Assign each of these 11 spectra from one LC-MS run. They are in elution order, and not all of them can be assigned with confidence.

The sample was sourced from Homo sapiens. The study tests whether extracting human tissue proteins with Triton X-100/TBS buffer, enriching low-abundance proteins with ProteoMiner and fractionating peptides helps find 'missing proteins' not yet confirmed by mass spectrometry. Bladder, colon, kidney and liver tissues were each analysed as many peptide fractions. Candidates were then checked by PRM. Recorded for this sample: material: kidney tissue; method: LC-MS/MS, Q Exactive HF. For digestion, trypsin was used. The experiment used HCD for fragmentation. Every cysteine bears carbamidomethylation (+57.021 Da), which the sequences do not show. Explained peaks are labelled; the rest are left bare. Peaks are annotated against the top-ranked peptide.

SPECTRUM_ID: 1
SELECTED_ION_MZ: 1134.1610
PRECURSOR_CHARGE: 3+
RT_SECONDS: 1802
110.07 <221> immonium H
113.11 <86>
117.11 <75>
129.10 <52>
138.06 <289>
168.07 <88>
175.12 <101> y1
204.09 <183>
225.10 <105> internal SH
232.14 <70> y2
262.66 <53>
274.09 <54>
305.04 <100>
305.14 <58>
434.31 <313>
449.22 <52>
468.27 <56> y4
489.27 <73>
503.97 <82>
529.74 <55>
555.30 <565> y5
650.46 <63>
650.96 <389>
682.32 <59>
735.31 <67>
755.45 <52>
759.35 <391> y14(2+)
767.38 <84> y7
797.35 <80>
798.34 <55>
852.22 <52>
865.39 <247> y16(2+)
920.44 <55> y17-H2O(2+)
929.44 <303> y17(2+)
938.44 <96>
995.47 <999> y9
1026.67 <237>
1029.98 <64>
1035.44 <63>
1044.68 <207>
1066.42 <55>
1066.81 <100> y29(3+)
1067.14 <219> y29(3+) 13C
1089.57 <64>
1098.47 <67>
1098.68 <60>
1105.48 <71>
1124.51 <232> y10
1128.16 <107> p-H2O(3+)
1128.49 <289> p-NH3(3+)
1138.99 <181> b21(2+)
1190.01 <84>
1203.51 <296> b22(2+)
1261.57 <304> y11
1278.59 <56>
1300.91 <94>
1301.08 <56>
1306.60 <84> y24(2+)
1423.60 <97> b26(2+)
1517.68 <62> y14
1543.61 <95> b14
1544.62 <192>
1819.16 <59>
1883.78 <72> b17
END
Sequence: SDQEEAEGPRAEEDKPDGQAHEPMPDSHVGR (prob. 0.90)
Theoretical neutral mass: 3399.4658 Da; Bonds covered: 13 of 30; Source protein: Rho guanine nucleotide exchange factor 10-like protein (ARHGEF10L, Q9HCE6)

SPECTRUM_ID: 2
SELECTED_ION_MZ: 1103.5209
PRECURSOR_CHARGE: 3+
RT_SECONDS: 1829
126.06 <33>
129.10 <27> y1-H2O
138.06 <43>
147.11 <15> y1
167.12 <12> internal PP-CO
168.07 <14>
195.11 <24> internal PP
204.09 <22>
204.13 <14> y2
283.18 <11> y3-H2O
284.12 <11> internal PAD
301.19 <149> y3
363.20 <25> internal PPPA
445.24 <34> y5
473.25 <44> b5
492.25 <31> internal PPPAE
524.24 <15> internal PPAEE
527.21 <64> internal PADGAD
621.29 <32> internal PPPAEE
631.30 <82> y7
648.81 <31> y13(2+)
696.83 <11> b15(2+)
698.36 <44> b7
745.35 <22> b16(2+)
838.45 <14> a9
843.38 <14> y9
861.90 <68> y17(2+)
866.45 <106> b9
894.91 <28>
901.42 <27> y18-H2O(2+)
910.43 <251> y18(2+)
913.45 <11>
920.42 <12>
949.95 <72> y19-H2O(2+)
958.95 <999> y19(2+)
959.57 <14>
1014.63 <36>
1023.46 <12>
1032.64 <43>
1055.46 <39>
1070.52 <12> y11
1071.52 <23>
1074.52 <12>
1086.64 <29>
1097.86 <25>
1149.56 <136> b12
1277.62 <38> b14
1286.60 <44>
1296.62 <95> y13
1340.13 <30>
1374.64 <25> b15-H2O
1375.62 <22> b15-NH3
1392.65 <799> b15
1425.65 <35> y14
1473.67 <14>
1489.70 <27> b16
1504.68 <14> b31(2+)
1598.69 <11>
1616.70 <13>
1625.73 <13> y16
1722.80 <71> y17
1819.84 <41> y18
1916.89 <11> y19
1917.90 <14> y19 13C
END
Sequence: ASASRPQPAPADGADPPPAEEPEARPDGEGSPGK (prob. 0.99)
Theoretical neutral mass: 3307.5341 Da; Bonds covered: 18 of 33; Source protein: Breakpoint cluster region protein (BCR, P11274)

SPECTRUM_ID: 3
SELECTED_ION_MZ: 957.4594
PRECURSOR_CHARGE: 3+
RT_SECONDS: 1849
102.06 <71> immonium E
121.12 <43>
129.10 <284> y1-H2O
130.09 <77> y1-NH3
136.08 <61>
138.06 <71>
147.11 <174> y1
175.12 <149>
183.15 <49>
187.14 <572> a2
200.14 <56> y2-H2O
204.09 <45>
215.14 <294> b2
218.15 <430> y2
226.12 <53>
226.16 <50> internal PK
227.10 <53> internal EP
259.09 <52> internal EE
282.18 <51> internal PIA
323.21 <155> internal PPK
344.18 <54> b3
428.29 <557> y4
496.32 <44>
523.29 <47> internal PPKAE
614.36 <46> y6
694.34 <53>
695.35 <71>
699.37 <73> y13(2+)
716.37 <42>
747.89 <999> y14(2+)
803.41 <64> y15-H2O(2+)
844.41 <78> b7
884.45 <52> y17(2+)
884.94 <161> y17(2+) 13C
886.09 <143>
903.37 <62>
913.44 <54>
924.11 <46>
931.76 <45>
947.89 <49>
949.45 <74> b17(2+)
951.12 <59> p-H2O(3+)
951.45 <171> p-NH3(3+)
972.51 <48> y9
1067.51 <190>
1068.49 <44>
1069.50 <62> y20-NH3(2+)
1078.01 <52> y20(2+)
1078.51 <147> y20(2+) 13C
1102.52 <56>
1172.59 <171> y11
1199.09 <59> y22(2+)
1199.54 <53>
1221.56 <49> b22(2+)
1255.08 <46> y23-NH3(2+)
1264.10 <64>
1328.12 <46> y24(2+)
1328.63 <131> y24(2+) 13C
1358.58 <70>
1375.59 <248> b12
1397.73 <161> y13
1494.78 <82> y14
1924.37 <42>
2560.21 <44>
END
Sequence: TLEENKEEEGSEPPKAETQEGEPIAK selected as M+1 (prob. 0.90)
Theoretical neutral mass: 2868.3513 Da; Bonds covered: 14 of 25; Source protein: Peptidyl-prolyl cis-trans isomerase E (PPIE, Q9UNP9)

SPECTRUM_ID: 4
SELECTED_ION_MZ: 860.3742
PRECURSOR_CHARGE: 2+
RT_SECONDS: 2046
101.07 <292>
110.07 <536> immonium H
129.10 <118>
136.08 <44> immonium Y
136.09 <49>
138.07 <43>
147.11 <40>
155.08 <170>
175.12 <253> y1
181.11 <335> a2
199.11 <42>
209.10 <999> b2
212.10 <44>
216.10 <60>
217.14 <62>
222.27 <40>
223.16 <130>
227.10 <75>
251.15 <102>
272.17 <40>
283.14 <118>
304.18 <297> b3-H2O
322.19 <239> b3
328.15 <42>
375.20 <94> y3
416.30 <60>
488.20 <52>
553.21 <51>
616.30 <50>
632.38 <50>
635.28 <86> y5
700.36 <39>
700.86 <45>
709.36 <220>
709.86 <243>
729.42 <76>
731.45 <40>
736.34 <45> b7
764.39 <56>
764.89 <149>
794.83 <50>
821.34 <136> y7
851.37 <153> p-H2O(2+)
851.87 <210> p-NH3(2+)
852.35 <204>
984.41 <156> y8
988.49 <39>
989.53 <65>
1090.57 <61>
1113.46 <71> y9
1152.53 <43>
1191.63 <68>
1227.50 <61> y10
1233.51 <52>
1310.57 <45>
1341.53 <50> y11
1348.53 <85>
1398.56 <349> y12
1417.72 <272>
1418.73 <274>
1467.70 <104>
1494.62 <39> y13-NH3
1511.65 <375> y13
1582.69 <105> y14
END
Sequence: HAIGNNEYGEMEAER (prob. 0.99)
Theoretical neutral mass: 1718.7318 Da; Bonds covered: 11 of 14; Source protein: [Pyruvate dehydrogenase [acetyl-transferring]]-phosphatase 2, mitochondrial (PDP2, Q9P2J9)

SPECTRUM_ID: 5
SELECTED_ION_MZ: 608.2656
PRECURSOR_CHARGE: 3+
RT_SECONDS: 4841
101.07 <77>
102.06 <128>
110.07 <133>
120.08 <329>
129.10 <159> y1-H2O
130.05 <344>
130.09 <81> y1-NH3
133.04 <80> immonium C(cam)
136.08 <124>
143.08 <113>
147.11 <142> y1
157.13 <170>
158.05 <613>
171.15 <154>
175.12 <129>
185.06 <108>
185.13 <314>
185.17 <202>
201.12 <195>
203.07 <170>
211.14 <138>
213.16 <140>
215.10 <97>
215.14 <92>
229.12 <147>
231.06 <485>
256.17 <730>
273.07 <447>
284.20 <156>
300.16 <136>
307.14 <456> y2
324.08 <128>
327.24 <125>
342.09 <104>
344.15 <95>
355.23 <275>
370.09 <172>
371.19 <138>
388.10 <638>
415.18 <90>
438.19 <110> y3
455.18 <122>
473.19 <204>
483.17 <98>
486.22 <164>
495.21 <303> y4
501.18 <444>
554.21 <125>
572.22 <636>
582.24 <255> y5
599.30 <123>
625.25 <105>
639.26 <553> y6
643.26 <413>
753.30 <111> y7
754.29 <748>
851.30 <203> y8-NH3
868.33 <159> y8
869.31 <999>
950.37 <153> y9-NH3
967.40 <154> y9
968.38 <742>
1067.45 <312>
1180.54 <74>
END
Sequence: [+43.0058]-DDDIAALVVDNGSGMCK (prob. 0.90)
Theoretical neutral mass: 1821.7873 Da; Bonds covered: 9 of 16; Source protein: Actin, cytoplasmic 1 (ACTB, P60709)

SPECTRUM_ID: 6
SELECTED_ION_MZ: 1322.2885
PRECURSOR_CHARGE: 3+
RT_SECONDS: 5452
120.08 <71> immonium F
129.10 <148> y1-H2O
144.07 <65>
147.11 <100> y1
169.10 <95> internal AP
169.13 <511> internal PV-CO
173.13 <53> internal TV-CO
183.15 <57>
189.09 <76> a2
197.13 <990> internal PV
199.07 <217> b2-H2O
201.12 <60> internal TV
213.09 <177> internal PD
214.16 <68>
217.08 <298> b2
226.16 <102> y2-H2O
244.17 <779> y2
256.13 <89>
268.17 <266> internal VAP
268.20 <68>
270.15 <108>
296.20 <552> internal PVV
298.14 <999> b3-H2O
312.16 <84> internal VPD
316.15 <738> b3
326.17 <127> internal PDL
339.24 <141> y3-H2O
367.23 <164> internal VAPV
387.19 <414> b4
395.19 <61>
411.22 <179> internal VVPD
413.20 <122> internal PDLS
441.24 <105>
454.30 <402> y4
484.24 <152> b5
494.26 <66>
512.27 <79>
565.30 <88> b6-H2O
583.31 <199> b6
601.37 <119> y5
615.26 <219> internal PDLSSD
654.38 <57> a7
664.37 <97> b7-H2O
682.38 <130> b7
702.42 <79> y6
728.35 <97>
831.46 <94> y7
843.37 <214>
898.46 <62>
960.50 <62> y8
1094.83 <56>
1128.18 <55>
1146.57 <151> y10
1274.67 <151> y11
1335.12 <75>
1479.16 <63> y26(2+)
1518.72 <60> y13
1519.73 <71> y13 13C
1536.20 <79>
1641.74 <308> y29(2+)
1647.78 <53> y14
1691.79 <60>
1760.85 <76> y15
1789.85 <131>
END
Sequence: DTVAPVVPDLSSDIDTSNFDDLEEDKGEEETFPIPK selected as M+1 (prob. 0.90)
Theoretical neutral mass: 3962.8321 Da; Bonds covered: 19 of 35; Source protein: Rho-associated protein kinase 1 (ROCK1, Q13464)

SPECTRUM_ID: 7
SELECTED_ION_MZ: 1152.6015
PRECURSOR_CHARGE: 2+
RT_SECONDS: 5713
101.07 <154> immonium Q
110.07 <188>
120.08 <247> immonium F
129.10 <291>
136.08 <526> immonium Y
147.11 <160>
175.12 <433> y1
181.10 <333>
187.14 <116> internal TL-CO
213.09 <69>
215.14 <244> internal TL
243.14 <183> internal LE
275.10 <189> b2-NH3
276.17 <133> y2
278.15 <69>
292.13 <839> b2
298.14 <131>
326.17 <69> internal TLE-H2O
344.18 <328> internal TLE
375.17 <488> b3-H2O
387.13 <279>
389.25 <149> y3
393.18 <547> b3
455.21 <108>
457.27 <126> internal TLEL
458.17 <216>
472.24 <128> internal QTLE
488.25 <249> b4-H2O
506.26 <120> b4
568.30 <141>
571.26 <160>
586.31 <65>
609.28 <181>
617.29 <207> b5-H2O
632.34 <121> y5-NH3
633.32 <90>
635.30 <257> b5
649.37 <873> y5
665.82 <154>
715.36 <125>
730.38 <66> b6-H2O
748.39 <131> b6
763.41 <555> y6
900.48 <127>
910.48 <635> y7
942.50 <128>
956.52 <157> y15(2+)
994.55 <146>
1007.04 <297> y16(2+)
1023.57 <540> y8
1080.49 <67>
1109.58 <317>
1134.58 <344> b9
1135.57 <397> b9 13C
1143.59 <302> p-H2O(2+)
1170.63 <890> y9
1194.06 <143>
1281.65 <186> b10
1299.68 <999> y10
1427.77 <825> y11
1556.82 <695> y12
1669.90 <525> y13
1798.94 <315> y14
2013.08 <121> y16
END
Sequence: YQTLELEKEFLFNPYLTR (prob. 0.99)
Theoretical neutral mass: 2303.1838 Da; Bonds covered: 15 of 17

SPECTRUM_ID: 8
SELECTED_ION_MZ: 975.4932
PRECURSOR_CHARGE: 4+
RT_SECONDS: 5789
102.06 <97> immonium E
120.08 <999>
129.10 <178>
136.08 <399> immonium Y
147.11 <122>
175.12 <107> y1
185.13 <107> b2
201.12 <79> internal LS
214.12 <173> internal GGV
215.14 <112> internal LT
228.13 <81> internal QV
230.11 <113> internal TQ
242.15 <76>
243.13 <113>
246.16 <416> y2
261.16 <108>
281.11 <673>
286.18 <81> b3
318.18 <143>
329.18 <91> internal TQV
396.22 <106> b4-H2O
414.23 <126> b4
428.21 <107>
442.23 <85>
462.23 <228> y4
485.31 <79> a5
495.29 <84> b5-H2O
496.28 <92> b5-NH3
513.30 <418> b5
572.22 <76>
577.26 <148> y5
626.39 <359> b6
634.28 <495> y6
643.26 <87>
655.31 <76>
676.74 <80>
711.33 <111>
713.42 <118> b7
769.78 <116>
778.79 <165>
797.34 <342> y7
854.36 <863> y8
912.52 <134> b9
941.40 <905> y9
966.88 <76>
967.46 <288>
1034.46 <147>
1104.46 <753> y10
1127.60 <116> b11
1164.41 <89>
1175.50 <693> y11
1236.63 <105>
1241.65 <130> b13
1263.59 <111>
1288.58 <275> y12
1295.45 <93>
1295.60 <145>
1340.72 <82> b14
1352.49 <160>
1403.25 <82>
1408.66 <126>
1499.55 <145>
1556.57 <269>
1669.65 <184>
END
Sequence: ALTQVLSQANTGGVQSTLLLNNEGSLLAYSGYGDTDAR selected as M+1 (prob. 0.90)
Theoretical neutral mass: 3896.9392 Da; Bonds covered: 21 of 37; Source protein: Ragulator complex protein LAMTOR2 (LAMTOR2, Q9Y2Q5)

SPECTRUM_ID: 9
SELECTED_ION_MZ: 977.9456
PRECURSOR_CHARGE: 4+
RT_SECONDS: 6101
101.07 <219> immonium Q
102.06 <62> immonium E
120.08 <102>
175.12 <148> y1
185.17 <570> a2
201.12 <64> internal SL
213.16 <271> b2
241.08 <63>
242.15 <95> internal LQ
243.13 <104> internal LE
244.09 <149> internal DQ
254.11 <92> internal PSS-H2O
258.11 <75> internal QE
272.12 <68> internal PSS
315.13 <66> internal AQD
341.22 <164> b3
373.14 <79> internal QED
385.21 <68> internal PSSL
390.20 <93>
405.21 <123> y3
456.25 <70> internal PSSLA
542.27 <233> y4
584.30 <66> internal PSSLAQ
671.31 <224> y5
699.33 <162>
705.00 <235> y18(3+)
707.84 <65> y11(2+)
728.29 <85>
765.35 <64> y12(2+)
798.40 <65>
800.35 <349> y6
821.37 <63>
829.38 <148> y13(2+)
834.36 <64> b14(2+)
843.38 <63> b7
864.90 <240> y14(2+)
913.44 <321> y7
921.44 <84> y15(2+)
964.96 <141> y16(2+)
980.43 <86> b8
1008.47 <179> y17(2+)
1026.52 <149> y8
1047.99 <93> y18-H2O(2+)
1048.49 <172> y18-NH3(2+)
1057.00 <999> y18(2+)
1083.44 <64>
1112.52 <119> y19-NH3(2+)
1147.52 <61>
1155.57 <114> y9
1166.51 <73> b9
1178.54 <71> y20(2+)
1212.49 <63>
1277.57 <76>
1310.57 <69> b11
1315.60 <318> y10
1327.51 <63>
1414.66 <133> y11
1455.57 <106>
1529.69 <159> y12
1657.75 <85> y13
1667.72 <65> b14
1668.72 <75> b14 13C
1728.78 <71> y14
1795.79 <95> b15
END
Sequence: VLQEDEEHWGSLEDQPSSLAQDVCELLEEHTER selected as M+1 (prob. 0.90)
Theoretical neutral mass: 3906.7490 Da; Bonds covered: 25 of 32; Source protein: Exocyst complex component 3-like protein 2 (EXOC3L2, Q2M3D2)

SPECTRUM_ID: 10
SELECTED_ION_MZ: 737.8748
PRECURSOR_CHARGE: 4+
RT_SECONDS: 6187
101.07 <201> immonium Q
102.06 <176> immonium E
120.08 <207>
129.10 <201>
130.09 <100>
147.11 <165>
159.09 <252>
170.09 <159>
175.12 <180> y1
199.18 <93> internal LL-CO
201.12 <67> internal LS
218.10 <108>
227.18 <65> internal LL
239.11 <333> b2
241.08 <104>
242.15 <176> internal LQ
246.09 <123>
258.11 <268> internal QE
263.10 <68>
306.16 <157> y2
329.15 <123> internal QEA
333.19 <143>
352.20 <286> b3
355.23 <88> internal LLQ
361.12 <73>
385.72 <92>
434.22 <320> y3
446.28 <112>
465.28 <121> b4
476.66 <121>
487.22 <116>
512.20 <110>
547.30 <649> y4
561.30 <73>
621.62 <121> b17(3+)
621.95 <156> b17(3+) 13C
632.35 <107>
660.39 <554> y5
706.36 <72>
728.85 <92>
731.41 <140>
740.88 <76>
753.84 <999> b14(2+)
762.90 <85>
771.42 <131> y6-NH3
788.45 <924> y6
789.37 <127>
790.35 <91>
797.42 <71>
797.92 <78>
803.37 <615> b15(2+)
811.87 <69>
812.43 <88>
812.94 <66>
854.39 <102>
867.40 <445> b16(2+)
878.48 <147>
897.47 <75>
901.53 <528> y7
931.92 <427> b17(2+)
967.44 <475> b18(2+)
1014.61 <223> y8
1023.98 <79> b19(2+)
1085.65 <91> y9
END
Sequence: THLLSAAQGHMDEDVQEALLQIIQMR selected as M+1 (prob. 0.90)
Theoretical neutral mass: 2946.4692 Da; Bonds covered: 15 of 25; Source protein: Uveal autoantigen with coiled-coil domains and ankyrin repeats (UACA, Q9BZF9)

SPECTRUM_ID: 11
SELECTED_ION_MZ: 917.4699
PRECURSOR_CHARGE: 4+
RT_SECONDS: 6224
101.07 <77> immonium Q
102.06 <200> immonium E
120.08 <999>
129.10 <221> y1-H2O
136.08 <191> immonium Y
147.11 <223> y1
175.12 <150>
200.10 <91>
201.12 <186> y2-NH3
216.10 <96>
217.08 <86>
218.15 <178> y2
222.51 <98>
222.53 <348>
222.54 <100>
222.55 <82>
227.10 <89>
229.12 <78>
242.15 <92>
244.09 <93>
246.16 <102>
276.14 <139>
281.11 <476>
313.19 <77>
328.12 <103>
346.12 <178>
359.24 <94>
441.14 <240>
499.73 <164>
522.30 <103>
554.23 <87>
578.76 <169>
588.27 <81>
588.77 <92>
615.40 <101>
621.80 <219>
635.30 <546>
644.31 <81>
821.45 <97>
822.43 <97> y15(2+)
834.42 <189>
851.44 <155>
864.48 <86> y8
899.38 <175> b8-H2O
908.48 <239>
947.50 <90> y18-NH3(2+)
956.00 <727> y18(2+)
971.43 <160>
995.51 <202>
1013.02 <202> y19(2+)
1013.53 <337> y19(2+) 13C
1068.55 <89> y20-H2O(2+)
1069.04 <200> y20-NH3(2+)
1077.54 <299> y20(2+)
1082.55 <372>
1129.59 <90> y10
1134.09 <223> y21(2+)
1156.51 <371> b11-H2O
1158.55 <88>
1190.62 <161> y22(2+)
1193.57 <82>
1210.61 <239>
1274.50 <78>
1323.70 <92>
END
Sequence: PQECLMGTVGTLLLENPLGQN[+0.9840]GLTHQGLLYEAAK (prob. 0.75); PQECLMGTVGTLLLENPLGQ[+0.9840]NGLTHQGLLYEAAK (prob. 0.10)
Source protein: Isoleucine--tRNA ligase, cytoplasmic (IARS1, P41252)